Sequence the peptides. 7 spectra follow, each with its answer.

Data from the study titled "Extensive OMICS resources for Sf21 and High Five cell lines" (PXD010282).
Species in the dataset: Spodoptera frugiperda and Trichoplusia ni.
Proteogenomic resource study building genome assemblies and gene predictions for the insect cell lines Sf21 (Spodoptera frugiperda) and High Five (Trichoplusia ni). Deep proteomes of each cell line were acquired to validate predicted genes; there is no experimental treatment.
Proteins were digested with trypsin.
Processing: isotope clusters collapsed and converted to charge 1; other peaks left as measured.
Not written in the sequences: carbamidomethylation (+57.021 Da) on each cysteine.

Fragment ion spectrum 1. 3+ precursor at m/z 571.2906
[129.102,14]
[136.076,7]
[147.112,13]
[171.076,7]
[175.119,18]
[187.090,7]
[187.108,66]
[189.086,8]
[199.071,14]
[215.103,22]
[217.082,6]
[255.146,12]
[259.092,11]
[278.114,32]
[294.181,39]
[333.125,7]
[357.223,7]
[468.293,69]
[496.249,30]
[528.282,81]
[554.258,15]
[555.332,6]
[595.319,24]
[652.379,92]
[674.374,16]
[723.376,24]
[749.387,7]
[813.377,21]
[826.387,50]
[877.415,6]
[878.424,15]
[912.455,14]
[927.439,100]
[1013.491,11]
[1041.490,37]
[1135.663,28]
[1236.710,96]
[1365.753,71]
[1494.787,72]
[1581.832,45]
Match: ESEETVRVEPSPVPR at M+1 (probable)
Peak labels:
- y1 +R, 175.119
- y4 +PVP, 468.293
- y5 +S, 555.332
- y6 +P, 652.379
- y10, 1135.663
- y11 +T, 1236.710
- y12 +E, 1365.753
- y13 +E, 1494.787
- y14 +S, 1581.832
- b2 +ES, 217.082
- y2-NH3, 255.146
- y12-H2O 2+, 674.374
- b2-H2O, 199.071
- b7-H2O, 813.377
- b8-H2O, 912.455
- b9-H2O, 1041.490
- a2, 189.086
- internal EE, 259.092
- internal PVP, 294.181
- internal TVR, 357.223

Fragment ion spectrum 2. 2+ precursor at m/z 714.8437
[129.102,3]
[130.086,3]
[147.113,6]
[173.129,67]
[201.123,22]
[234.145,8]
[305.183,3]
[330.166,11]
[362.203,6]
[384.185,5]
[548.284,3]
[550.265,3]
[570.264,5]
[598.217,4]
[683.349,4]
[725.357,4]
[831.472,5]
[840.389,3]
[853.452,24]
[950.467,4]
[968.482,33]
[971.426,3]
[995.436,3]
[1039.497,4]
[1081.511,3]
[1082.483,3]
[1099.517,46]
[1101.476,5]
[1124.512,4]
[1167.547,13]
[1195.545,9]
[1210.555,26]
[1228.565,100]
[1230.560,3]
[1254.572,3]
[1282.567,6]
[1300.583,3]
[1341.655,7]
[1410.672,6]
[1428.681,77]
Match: SIEMDGLLWGASK + a sodium ion in place of a proton (+21.982 Da) (site open) (probable)
Peak labels:
- y1 +K, 147.113
- y2 +S, 234.145
- y3 +A, 305.183
- y4 +G, 362.203
- y5 +W, 548.284
- y8 +GLL, 831.472
- y9 +D[Cation:Na], 968.482
- y10 +M, 1099.517
- y10 2+, 550.265
- y11 +E, 1228.565
- y12 +I, 1341.655
- b2 +SI, 201.123
- b3 +E, 330.166
- b5 +MD[Cation:Na], 598.217
- b10, 1124.512
- b11 +A, 1195.545
- b12 +S, 1282.567
- y1-H2O, 129.102
- y1-NH3, 130.086
- y9-H2O, 950.467
- y10-H2O, 1081.511
- y11-H2O, 1210.555
- a2, 173.129
- a11, 1167.547
- a12, 1254.572
- parent, 1428.681

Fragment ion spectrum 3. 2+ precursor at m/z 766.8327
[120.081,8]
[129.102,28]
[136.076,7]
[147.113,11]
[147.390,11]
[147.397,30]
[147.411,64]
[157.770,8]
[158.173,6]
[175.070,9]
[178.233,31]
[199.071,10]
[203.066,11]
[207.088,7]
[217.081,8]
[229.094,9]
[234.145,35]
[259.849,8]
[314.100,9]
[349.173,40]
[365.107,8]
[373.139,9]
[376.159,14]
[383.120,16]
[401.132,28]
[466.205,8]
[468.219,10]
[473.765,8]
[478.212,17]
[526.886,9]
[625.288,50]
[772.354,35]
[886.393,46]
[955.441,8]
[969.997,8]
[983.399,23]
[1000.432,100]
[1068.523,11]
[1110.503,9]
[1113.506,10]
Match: ESDSLNNFFEDSK at M+1 (secure)
Peak labels:
- y1 +K, 147.113
- y2 +S, 234.145
- y3 +D, 349.173
- y4 +E, 478.212
- y5 +F, 625.288
- y6 +F, 772.354
- y7 +N, 886.393
- y8 +N, 1000.432
- y9 +L, 1113.506
- b2 +ES, 217.081
- y1-H2O, 129.102
- y8-NH3, 983.399
- b2-H2O, 199.071
- b3-H2O, 314.100
- b4-H2O, 401.132
- internal SD-CO, 175.070
- internal SD, 203.066
- internal NN, 229.094
- internal NNF, 376.159
- imm. F, 120.081

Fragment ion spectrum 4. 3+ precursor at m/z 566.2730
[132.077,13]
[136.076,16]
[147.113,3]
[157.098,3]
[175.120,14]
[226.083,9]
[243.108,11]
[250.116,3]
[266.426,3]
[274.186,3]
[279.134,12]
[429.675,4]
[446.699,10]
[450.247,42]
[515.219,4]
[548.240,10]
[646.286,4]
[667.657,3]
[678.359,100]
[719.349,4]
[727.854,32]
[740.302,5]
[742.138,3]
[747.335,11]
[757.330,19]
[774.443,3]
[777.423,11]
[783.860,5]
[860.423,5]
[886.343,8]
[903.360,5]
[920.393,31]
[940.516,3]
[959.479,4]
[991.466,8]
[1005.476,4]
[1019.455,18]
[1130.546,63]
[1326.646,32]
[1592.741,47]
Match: NQQDRDYVLN[Deamidated]QFR (secure)
Peak labels:
- y1 +R, 175.120
- y3 +QF, 450.247
- y5 +LN[Deamidated], 678.359
- y6 +V, 777.423
- y10, 1326.646
- y11 2+ +Q, 727.854
- b2 +NQ, 243.108
- b6, 757.330
- b7 +Y, 920.393
- b8 +V, 1019.455
- y4-NH3, 548.240
- y11-NH3 2+, 719.349
- b2-NH3, 226.083
- b6-NH3, 740.302
- b7-NH3, 903.360
- a8, 991.466
- internal QDRD, 515.219
- imm. Y, 136.076

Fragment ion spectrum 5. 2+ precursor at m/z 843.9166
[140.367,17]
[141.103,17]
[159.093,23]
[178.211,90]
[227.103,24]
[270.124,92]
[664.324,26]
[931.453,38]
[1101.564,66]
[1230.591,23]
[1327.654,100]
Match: WTAPEGLAYNTFSTK at M+1 (probable)
Peak labels:
- y8, 931.453
- y10 +GL, 1101.564
- y11 +E, 1230.591
- y12 +P, 1327.654
- y12 2+, 664.324
- b2-H2O, 270.124
- internal PE, 227.103
- imm. W, 159.093

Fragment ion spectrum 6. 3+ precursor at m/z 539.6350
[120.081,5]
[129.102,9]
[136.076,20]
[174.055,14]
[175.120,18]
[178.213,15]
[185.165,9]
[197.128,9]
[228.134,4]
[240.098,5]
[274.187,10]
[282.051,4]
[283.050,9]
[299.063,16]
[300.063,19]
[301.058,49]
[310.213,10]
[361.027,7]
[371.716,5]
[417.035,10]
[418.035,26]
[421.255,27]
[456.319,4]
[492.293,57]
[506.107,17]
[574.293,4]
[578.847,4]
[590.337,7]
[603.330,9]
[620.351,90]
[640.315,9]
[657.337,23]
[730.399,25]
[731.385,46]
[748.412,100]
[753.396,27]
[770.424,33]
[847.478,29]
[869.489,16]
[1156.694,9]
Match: W[Dioxidation]NKPVLVQQAFVR (probable)
Peak labels:
- y1 +R, 175.120
- y2 +V, 274.187
- y3 +F, 421.255
- y4 +A, 492.293
- y5 +Q, 620.351
- y6 +Q, 748.412
- y7 +V, 847.478
- y10 +PVL, 1156.694
- y10 2+, 578.847
- b5, 657.337
- b6 +L, 770.424
- b7 +V, 869.489
- y5-NH3, 603.330
- y6-NH3, 731.385
- b5-NH3, 640.315
- b6-NH3, 753.396
- internal PV, 197.128
- internal VQ, 228.134
- internal PVL, 310.213
- imm. F, 120.081

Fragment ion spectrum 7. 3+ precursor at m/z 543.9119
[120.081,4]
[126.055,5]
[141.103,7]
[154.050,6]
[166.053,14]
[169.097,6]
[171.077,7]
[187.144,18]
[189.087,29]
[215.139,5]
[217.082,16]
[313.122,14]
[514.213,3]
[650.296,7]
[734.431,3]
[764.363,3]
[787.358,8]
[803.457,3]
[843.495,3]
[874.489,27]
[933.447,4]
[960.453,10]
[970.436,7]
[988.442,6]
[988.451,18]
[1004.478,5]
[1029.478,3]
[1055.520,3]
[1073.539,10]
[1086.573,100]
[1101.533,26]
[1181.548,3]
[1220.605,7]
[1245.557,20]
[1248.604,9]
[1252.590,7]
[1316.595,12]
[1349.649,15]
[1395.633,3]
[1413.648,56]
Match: SEPASEELHSHLFM[Oxidation] (secure)
Peak labels:
- y1 +M[Oxidation], 166.053
- y2 +F, 313.122
- y5 +SHL, 650.296
- y6 +H, 787.358
- y8 +EL, 1029.478
- y10 +SE, 1245.557
- y11 +A, 1316.595
- y12 +P, 1413.648
- b2 +SE, 217.082
- y11-CH4SO, 1252.590
- y12-CH4SO, 1349.649
- y12-H2O, 1395.633
- a2, 189.087
- internal PASEE, 514.213
- imm. F, 120.081